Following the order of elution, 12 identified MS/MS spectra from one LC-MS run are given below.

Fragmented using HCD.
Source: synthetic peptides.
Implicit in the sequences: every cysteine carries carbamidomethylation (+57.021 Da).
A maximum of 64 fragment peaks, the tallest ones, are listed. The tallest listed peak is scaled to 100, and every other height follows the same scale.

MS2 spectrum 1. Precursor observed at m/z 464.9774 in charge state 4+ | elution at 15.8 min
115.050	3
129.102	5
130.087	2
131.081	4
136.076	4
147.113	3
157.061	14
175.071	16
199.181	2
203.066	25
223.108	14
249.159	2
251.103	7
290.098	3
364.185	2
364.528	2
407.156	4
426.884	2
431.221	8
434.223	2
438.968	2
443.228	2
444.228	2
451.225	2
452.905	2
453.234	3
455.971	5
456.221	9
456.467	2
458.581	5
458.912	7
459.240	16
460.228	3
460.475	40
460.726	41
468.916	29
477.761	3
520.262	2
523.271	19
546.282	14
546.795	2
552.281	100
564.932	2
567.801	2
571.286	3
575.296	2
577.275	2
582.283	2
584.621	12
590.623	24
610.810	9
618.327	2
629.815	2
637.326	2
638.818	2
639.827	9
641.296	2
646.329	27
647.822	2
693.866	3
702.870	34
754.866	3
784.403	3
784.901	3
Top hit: SDSYLAEHQRVHTGEK (near certain)
Peaks accounted for: y1 (147.113), y4 (434.223), y5 (571.286), y8(2+) (477.761), y9(3+) (364.528), y10(2+) (610.810), y11(2+) (646.329), y11(3+) (431.221), y12(2+) (702.870), y12(3+) (468.916), y13(2+) (784.403), y13(3+) (523.271), y14(3+) (552.281), y15(3+) (590.623), b2 (203.066), b3 (290.098), y1-H2O (129.102), y1-NH3 (130.087), y11-H2O(2+) (637.326), y12-H2O(2+) (693.866), a2 (175.071), parent-H2O(4+) (460.475), parent-NH3(4+) (460.726), int(SY-CO) (223.108), int(SY) (251.103), int(SYL) (364.185), imm Y (136.076), y13(2+) M+1 (784.901)

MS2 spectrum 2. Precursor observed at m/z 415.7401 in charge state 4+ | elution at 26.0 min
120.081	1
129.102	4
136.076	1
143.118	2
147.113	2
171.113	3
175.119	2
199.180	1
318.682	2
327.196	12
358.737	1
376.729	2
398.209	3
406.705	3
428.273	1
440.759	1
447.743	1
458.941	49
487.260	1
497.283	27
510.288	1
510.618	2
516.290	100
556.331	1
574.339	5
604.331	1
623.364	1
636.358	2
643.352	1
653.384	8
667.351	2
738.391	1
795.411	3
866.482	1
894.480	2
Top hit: LGDARPGLQVPGAPRR (near certain)
Peaks accounted for: y1 (175.119), y3 (428.273), y5 (556.331), y6 (653.384), y6(2+) (327.196), y7(2+) (376.729), y8(2+) (440.759), y11(2+) (574.339), y13(3+) (458.941), y14(3+) (497.283), y15(3+) (516.290), b2 (171.113), b7 (667.351), y6-NH3 (636.358), y6-NH3(2+) (318.682), a2 (143.118)

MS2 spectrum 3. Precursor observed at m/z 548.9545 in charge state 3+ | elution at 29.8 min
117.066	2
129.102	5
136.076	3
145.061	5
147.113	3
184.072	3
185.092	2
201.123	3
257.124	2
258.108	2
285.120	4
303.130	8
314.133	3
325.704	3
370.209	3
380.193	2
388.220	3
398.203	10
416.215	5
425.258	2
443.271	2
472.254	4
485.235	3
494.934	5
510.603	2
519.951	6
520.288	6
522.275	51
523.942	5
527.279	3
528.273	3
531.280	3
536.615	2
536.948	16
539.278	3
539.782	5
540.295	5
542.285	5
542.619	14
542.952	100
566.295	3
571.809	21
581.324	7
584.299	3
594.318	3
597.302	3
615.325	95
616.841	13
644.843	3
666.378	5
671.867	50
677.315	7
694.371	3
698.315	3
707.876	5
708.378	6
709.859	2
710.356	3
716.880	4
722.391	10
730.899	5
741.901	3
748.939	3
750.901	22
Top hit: GSGTLSVPTRLSGPCR (very likely)
Peaks accounted for: y9(2+) (522.275), y10(2+) (571.809), y11(2+) (615.325), y12(2+) (671.867), y13(2+) (722.391), y14(2+) (750.901), b2 (145.061), b4 (303.130), b5 (416.215), y14-H2O(2+) (741.901), b3-H2O (184.072), b4-H2O (285.120), b5-H2O (398.203), b6-H2O (485.235), b7-H2O (584.299), a2 (117.066), a5 (388.220), parent-H2O(3+) (542.952), int(LS) (201.123)

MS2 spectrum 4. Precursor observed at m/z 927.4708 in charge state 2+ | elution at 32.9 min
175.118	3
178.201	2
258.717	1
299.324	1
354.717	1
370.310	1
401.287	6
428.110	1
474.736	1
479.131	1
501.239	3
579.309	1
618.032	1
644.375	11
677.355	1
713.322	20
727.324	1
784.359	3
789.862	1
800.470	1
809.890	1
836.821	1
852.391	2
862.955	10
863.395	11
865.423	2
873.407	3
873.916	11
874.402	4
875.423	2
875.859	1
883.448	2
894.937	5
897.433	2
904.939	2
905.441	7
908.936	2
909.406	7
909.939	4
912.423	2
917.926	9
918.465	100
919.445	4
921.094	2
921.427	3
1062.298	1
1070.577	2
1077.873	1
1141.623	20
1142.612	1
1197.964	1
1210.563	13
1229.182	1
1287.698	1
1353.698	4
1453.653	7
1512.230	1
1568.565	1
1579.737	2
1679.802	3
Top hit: EQSRPDAPITDQDILR (very likely)
Peaks accounted for: y1 (175.118), y3 (401.287), y5 (644.375), y9 (1070.577), y10 (1141.623), y12 (1353.698), y12(2+) (677.355), y15(2+) (862.955), b4 (501.239), b6 (713.322), b7 (784.359), b11 (1210.563), b13 (1453.653), b13(2+) (727.324), b15 (1679.802), b8-H2O (863.395), parent-H2O(2+) (918.465)

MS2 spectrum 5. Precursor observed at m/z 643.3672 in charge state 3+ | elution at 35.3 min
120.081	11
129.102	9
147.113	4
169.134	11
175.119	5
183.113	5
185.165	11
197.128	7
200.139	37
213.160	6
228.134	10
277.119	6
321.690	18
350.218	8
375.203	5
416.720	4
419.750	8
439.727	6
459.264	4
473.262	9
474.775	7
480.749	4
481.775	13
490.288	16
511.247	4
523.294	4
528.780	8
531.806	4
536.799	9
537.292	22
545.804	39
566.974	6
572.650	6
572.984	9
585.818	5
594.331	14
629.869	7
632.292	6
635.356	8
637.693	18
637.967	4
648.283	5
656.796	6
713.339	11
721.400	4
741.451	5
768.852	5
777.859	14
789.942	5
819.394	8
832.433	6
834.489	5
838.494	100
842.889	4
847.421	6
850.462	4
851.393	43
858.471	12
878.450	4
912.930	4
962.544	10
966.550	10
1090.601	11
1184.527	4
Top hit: LVHKQDLQQPVPAWLR (near certain)
Peaks accounted for: y1 (175.119), y5(2+) (321.690), y7 (838.494), y7(2+) (419.750), y8 (966.550), y13(2+) (789.942), y14(2+) (858.471), y14(3+) (572.650), b2 (213.160), b3 (350.218), b6 (721.400), b7 (834.489), b8 (962.544), b8(2+) (481.775), b9 (1090.601), b9(2+) (545.804), b10(2+) (594.331), b8-NH3(2+) (473.262), b9-H2O(2+) (536.799), b9-NH3(2+) (537.292), b10-NH3(2+) (585.818), b11-NH3(2+) (635.356), a2 (185.165), parent-NH3(3+) (637.693), int(PV-CO) (169.134), int(PV) (197.128), y14(3+) M+1 (572.984)

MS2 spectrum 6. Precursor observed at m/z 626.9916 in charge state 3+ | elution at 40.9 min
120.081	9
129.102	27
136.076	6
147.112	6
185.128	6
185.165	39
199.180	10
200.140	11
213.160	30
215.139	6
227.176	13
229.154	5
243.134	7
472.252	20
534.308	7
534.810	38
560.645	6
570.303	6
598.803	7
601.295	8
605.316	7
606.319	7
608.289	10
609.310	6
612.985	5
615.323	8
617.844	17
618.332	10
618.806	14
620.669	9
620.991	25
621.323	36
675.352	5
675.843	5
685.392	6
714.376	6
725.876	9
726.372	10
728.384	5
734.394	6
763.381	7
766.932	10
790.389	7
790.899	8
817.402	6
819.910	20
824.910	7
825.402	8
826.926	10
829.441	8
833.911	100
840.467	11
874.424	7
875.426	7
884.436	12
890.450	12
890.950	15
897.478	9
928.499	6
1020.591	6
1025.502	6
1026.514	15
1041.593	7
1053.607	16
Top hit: VLSETLKSFCLEPEAR (near certain)
Peaks accounted for: y4 (472.252), y5 (601.295), y6 (714.376), y10(2+) (618.806), y11(2+) (675.352), y12(2+) (725.876), y13(2+) (790.389), y14(2+) (833.911), y15(2+) (890.450), b2 (213.160), b14(2+) (817.402), y14-H2O(2+) (824.910), y14-NH3(2+) (825.402), a2 (185.165), parent-H2O(3+) (620.991), parent-NH3(3+) (621.323), int(TL) (215.139), int(LE) (243.134), imm F (120.081), y12(2+) M+1 (726.372), y15(2+) M+1 (890.950)

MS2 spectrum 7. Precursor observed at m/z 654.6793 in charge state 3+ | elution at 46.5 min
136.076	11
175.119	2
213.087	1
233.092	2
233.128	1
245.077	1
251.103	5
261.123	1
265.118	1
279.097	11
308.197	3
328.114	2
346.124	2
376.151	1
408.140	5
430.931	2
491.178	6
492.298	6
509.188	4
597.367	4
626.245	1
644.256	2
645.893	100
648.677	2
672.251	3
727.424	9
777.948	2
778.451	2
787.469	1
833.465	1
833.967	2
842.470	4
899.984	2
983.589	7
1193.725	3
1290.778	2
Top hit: YDETYPPLPVEEIIKR (near certain)
Peaks accounted for: y1 (175.119), y6 (787.469), y8 (983.589), y8(2+) (492.298), y10 (1193.725), y10(2+) (597.367), y11 (1290.778), y11(2+) (645.893), y12(2+) (727.424), y13(2+) (777.948), y14(2+) (842.470), y15(2+) (899.984), b2 (279.097), b3 (408.140), b4 (509.188), b5 (672.251), y14-H2O(2+) (833.465), b4-H2O (491.178), a2 (251.103), a5 (644.256), parent-H2O(3+) (648.677), int(YP-CO) (233.128), int(DE) (245.077), int(YP) (261.123), int(TY) (265.118), int(PPL) (308.197), int(DET-H2O) (328.114), int(DET) (346.124), imm Y (136.076), y13(2+) M+1 (778.451), y14-H2O(2+) M+1 (833.967)

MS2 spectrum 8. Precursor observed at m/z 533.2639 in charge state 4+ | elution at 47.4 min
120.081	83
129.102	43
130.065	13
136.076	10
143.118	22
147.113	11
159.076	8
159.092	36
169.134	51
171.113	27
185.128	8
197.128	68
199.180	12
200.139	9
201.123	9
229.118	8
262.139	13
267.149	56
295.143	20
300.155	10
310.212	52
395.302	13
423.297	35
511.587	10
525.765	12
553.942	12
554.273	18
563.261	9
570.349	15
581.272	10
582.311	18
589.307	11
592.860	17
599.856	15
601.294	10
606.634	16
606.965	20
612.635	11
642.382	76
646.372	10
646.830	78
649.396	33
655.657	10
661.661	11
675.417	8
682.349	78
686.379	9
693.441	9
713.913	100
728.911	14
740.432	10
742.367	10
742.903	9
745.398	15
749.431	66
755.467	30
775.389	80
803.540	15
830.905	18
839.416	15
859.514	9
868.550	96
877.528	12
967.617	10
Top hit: FFGTQWAEIYRNHFWK (near certain)
Peaks accounted for: y1 (147.113), y7(2+) (525.765), y8(2+) (582.311), y9(2+) (646.830), y10(2+) (682.349), y11(2+) (775.389), y12(2+) (839.416), y14(3+) (612.635), y15(3+) (661.661), b2 (295.143), b5 (581.272), y1-H2O (129.102), y12-NH3(2+) (830.905), b5-H2O (563.261), a2 (267.149), imm F (120.081), imm Y (136.076), imm W (159.092)

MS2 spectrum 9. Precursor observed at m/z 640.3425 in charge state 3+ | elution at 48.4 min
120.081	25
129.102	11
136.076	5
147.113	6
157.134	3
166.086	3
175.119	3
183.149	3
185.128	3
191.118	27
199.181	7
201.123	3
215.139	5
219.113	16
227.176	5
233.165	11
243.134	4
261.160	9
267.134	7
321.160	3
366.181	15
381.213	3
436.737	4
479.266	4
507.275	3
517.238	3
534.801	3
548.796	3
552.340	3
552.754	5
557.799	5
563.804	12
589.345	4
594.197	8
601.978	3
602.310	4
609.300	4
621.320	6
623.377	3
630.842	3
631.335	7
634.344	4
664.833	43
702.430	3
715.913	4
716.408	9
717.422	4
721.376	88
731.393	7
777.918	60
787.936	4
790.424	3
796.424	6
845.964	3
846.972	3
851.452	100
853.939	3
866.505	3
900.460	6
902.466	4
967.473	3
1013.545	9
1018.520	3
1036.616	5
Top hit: AFFLLSNGYQRQLSFK (very likely)
Peaks accounted for: y1 (147.113), y3 (381.213), y9(2+) (563.804), b2 (219.113), b3 (366.181), b4 (479.266), y1-H2O (129.102), a2 (191.118), parent-H2O(3+) (634.344), imm F (120.081), imm Y (136.076)

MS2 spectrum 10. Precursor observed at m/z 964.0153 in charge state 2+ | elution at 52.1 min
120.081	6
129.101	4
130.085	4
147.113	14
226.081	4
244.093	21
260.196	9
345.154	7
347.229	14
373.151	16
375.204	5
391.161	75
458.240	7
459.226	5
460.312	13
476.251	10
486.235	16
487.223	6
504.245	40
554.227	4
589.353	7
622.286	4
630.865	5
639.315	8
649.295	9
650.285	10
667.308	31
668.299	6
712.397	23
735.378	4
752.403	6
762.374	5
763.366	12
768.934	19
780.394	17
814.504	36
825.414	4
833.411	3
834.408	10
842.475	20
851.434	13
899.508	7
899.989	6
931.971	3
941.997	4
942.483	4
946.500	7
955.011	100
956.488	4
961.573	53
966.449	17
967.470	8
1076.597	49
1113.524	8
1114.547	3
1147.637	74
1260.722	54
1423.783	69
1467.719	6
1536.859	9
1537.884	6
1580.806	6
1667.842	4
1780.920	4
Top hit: ENFIYLADFPKELSIK (near certain)
Peaks accounted for: y1 (147.113), y2 (260.196), y3 (347.229), y4 (460.312), y5 (589.353), y7 (814.504), y8 (961.573), y9 (1076.597), y10 (1147.637), y11 (1260.722), y11(2+) (630.865), y12 (1423.783), y12(2+) (712.397), y13 (1536.859), y13(2+) (768.934), y14(2+) (842.475), b2 (244.093), b3 (391.161), b4 (504.245), b5 (667.308), b6 (780.394), b7 (851.434), b8 (966.449), b9 (1113.524), b12 (1467.719), b13 (1580.806), b14 (1667.842), b14(2+) (834.408), b15 (1780.920), y1-H2O (129.101), y1-NH3 (130.085), b2-H2O (226.081), b3-H2O (373.151), b4-H2O (486.235), b4-NH3 (487.223), b5-H2O (649.295), b5-NH3 (650.285), b6-H2O (762.374), b6-NH3 (763.366), b7-H2O (833.411), b14-H2O(2+) (825.414), a4 (476.251), a5 (639.315), a6 (752.403), parent-H2O(2+) (955.011), int(NFI) (375.204), imm F (120.081)

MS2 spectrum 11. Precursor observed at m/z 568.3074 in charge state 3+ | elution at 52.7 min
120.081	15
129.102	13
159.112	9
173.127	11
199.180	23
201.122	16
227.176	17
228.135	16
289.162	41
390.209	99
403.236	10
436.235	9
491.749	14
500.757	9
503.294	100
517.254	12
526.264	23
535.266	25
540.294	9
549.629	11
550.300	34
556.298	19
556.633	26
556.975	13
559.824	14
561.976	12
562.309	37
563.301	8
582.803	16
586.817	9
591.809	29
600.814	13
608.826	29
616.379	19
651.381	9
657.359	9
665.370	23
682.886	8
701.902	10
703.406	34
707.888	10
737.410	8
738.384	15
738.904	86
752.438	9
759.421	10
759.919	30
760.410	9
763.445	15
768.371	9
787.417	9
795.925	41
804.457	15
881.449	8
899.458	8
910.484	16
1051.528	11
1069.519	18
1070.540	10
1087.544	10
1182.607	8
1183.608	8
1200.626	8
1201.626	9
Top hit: EGNTLRDLTSLLTGGR (near certain)
Peaks accounted for: y3 (289.162), y4 (390.209), y5 (503.294), y6 (616.379), y7 (703.406), y8 (804.457), y12(2+) (651.381), y13(2+) (701.902), b8 (899.458), b9(2+) (500.757), b10 (1087.544), b11 (1200.626), b11(2+) (600.814), b12(2+) (657.359), b13(2+) (707.888), b7-H2O (768.371), b8-H2O (881.449), b9-H2O(2+) (491.749), b10-H2O (1069.519), b10-H2O(2+) (535.266), b11-H2O (1182.607), b11-H2O(2+) (591.809), parent-H2O(3+) (562.309), int(SL-CO) (173.127), int(LL-CO) (199.180), int(SL) (201.122), int(LL) (227.176), b11-H2O M+1 (1183.608), b11 M+1 (1201.626)

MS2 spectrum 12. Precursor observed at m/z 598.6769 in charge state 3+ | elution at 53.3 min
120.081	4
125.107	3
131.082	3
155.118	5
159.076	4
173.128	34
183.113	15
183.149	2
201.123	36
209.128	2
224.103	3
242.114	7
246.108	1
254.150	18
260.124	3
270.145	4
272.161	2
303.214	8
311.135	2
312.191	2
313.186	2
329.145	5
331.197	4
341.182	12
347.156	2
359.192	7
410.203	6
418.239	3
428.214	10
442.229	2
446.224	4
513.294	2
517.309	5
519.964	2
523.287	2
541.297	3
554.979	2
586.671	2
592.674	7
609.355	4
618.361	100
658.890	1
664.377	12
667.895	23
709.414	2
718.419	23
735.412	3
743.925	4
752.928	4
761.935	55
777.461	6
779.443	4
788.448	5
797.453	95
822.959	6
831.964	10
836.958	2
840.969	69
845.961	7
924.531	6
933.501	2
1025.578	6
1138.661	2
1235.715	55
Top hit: LSASTVPLTFLFVDRK (near certain)
Peaks accounted for: y2 (303.214), y3 (418.239), y4 (517.309), y5 (664.377), y6 (777.461), y7 (924.531), y8 (1025.578), y8(2+) (513.294), y9 (1138.661), y10 (1235.715), y10(2+) (618.361), y11(2+) (667.895), y12(2+) (718.419), y13(2+) (761.935), y14(2+) (797.453), y15(2+) (840.969), b2 (201.123), b3 (272.161), b4 (359.192), y10-H2O(2+) (609.355), y11-H2O(2+) (658.890), y12-H2O(2+) (709.414), y13-H2O(2+) (752.928), y14-H2O(2+) (788.448), y15-H2O(2+) (831.964), b2-H2O (183.113), b3-H2O (254.150), b4-H2O (341.182), b5-H2O (442.229), b6-H2O (541.297), a2 (173.128), a4 (331.197), parent-H2O(3+) (592.674), int(SA-CO) (131.082), int(SA) (159.076), int(AST-H2O) (242.114), int(SAS) (246.108), int(AST) (260.124), int(PLT) (312.191), int(SAST) (347.156), imm F (120.081)